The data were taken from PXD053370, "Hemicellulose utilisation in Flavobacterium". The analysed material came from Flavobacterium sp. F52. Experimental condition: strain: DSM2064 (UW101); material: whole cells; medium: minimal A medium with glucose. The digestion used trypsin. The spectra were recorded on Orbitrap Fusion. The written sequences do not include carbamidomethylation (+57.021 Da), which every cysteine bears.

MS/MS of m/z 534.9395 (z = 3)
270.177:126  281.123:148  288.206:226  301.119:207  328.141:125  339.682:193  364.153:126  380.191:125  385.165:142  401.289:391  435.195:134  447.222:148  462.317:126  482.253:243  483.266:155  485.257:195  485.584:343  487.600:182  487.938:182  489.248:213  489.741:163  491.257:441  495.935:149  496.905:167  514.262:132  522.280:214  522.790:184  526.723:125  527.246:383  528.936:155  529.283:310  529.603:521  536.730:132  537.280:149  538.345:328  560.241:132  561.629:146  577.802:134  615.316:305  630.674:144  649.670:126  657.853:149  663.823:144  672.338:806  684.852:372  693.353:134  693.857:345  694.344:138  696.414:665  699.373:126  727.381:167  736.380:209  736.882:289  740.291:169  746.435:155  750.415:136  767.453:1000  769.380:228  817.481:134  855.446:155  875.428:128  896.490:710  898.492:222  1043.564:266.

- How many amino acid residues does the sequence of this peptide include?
  Peptide length = 14 residues.

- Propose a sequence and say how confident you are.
  1. MKNGEFEAGTHILR	almost certain

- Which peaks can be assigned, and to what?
  y2 = 288.206; y3 = 401.289; y13(3+) = 491.257; y9(2+) = 522.280; precursor-H2O(3+) = 528.936; y4 = 538.345; b5 = 560.241; y10-H2O(2+) = 577.802; y11(2+) = 615.316; y12-NH3(2+) = 663.823; y12(2+) = 672.338; y6 = 696.414; y13-H2O(2+) = 727.381; y13(2+) = 736.380; y13(2+) iso1 = 736.882; y7-NH3 = 750.415; y7 = 767.453; y8 = 896.490; y9 = 1043.564